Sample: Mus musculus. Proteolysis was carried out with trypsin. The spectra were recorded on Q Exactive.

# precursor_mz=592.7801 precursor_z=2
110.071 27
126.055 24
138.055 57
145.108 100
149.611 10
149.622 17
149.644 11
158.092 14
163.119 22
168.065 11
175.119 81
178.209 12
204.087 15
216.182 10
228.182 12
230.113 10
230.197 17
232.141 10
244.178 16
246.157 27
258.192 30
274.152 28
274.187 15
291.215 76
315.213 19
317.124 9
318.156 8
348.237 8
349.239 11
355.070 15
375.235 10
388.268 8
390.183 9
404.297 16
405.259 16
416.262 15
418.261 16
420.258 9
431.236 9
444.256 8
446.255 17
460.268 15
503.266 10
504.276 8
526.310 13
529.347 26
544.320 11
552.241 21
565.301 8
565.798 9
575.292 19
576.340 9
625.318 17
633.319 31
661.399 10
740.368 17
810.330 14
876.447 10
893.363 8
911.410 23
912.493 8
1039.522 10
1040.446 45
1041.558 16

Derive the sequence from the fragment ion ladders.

Precursor m/z 592.7801 at 2+ works out to 1183.546 Da neutral mass.

Reading from the C-terminal end, the y series starts at water plus a proton (19.018):
y1 175.119: +156.101 = R
y2 274.187: +99.068 = V
y3 375.235: +101.048 = T
y4 504.276: +129.041 = E
y5 633.319: +129.043 = E
y7 911.410: +278.091 = maybe D + Y, or F + M, or M + M(+15.99); order not shown
Beyond the last y ion, up to the whole peptide (MH+): 273.14 = E with the terminal +144.10

The b ladder begins at 1.007 (a proton) and is read from the N-terminus:
b1 274.152: +273.145 = E with the terminal +144.10
b3 552.241: +278.089 = maybe D + Y, or F + M, or M + M(+15.99); order not shown
b5 810.330: +258.089 = perhaps E + E
Step from the last b ion to MH+ less water: 356.21 = unidentified residues

The steps fix [iTRAQ4plex]-E[278.089]EETVR, where a mass stands for residues that they leave open.

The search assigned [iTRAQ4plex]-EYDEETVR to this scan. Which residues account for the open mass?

278.089 = YD (calculated 278.090)
Peptide mass: 1183.548 Da (calculated).

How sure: high
Fragment ions: y1 +R = 175.119, y2 +V = 274.187, y3 +T = 375.235, y4 +E = 504.276, y5 +E = 633.319, y7 +YD = 911.410, b1 +[iTRAQ4plex]-E = 274.152, b3 +YD = 552.241, b5 +EE = 810.330, y1-NH3 = 158.092, b6-H2O = 893.363, a1 = 246.157, whole tag = 145.108